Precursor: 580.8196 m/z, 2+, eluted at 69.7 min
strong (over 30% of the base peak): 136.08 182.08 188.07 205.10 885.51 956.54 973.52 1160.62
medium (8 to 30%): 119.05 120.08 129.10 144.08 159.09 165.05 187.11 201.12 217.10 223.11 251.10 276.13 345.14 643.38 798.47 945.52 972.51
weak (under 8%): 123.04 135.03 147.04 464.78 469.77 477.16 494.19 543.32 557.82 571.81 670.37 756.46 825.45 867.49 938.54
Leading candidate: ASKKLDLEAW (0.90)
Modifications: none
Matched intensity: 29%
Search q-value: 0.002
Source protein: Serine--tRNA ligase, cytoplasmic (SARS1, P49591)
Organism: Homo sapiens
Observed mass: 1159.625 Da
Residues whose order the peaks leave open: A1-D6
Ion assignments: 956.54 b(9) | 205.10 y(1) | 885.51 b(8) | 276.13 y(2) | 159.09 W immonium | 643.38 b(6) | 867.49 b(8)-H2O | 938.54 b(9)-H2O | 756.46 b(7) | 571.81 precursor-H2O²⁺ | 469.77 b(9)-H2O²⁺

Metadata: The sample under study is from Homo sapiens. Conditions of this sample: material: primary tumor tissue (colon); clinical group: colorectal adenocarcinoma; extract: HLA class I peptides (W6/32 immunoprecipitation). No enzymatic digestion preceded the measurement of these peptides. Acquisition was done on Orbitrap Ascend.